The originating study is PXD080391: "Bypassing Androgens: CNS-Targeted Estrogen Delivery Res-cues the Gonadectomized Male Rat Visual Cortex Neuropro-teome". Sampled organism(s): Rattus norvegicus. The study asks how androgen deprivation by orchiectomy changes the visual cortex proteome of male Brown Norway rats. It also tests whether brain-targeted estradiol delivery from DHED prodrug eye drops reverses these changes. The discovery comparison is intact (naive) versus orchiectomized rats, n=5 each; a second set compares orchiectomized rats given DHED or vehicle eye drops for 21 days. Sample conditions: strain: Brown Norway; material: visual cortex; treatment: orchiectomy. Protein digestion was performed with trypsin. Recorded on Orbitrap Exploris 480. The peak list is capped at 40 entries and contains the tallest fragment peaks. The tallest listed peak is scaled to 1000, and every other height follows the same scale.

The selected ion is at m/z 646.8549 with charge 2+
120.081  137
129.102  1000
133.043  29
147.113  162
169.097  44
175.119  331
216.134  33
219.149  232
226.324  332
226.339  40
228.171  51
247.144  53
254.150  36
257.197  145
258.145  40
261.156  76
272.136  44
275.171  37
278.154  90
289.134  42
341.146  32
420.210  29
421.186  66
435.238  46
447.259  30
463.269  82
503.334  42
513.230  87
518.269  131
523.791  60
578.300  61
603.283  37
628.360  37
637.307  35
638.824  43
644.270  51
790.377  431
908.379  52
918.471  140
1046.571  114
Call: FVKKPDDGKMK
Conf.: high, 99%
Modifications: none | Molecular formula: C58H97N15O16S | Calculated monoisotopic mass: 1291.6958 Da | Precursor error: -0.5 ppm | Share of listed intensity explained: 60% | Protein: Lactoylglutathione lyase (Glo1, Q6P7Q4) | Residues: 149-159 | Organism: Rattus norvegicus | Observed mass: 1291.695 Da | Stretches of unproven order: F1-V2, P5-D6, G8-K9
Ion assignments:
* 120.081 = immonium F
* 129.102 = y1-H2O
* 147.113 = y1
* 219.149 = a2
* 247.144 = b2
* 278.154 = y2
* 463.269 = y4
* 503.334 = b4
* 513.230 = internal PDDGK
* 523.791 = y9++
* 578.300 = y5
* 644.270 = internal PDDGKM
* 790.377 = y7
* 918.471 = y8
* 1046.571 = y9